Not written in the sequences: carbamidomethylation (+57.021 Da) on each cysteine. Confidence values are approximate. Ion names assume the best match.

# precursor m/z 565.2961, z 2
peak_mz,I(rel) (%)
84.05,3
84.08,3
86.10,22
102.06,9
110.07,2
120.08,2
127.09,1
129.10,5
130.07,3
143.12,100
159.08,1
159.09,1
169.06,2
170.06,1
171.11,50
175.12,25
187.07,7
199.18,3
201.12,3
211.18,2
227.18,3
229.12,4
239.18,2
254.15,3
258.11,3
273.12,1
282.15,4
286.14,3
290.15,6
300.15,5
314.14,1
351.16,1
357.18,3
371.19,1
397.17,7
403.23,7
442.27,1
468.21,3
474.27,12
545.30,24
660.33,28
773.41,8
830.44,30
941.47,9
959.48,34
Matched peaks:
175.12	y1+ +R
290.15	y2+ +D
403.23	y3+ +I
474.27	y4+ +A
545.30	y5+ +A
660.33	y6+ +D
773.41	y7+ +L
830.44	y8+ +G
959.48	y9+ +E
171.11	b2+ +AV
300.15	b3+ +E
357.18	b4+ +G
273.12	y2-NH3+
941.47	y9-H2O+
282.15	b3-H2O+
143.12	a2+
159.08	internal-EG-CO
169.06	internal-EG-H2O
187.07	internal-EG
201.12	internal-VE-CO
229.12	internal-VE
258.11	internal-DAA
286.14	internal-VEG
371.19	internal-LDAA
84.05	immonium E-H2O
86.10	immonium L/I
102.06	immonium E
Top candidate: AVEGLDAAIDR (confidence 0.99)
Mods: none | Formula: C47H80N14O18 | Precursor mass error: +0.1 ppm | Explained intensity: 90% | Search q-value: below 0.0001 | Stretches of unproven order: A1-V2

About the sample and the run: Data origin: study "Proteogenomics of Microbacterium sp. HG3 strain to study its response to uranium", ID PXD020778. Sample: Microbacterium sp. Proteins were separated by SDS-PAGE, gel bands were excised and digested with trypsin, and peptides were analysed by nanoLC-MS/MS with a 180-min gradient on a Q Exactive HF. Conditions of this sample: strain: HG3. Digestion of the proteins employed trypsin. Acquired on Q Exactive HF.